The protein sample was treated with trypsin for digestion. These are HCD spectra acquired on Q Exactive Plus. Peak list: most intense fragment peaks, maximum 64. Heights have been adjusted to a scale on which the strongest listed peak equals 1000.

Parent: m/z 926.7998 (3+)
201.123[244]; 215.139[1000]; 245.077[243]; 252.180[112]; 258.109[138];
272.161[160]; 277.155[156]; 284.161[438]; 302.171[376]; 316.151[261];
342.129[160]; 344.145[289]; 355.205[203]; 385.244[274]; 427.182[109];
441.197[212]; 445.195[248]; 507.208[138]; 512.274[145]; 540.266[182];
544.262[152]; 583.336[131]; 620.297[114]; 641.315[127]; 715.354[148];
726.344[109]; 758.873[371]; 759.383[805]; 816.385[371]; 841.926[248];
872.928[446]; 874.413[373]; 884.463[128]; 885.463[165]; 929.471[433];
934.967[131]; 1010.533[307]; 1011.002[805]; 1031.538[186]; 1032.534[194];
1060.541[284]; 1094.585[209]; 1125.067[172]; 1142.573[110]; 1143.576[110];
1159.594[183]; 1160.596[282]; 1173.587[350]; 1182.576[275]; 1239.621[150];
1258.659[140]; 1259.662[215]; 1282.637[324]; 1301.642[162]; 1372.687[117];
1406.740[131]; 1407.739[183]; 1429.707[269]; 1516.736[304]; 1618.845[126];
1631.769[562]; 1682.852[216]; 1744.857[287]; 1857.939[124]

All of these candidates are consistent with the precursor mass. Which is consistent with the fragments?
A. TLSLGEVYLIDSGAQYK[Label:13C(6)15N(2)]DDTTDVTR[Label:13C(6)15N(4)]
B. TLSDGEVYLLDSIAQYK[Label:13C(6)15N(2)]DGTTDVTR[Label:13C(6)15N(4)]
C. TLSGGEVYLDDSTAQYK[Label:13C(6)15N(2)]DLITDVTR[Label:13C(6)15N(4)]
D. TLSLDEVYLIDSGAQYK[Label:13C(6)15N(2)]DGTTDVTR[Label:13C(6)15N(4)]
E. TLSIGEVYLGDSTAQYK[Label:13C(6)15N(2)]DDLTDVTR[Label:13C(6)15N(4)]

The answer is D, TLSLDEVYLIDSGAQYK[Label:13C(6)15N(2)]DGTTDVTR[Label:13C(6)15N(4)]. Per candidate, the matched b and y ions number 5 for A, 10 for B, 4 for C, 24 for D and 5 for E.

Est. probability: 99%
Assignments: 201.123 (LS internal), 215.139 (b2), 245.077 (DE internal), 277.155 (YL internal), 284.161 (b3-H2O), 302.171 (b3), 316.151 (SLD internal), 344.145 (DEV internal), 385.244 (y3), 445.195 (SLDE internal), 507.208 (DEVY internal), 512.274 (b5-H2O), 641.315 (b6-H2O), 715.354 (y13^2), 758.873 (y14^2), 759.383 (y7), 816.385 (y15^2), 872.928 (y16^2), 874.413 (y8), 929.471 (y17^2), 1010.533 (y9), 1011.002 (y18^2), 1060.541 (y19^2), 1125.067 (y20^2), 1173.587 (y10), 1182.576 (y21^2), 1282.637 (y23^2), 1301.642 (y11), 1372.687 (y12), 1429.707 (y13), 1516.736 (y14), 1631.769 (y15), 1744.857 (y16), 1857.939 (y17)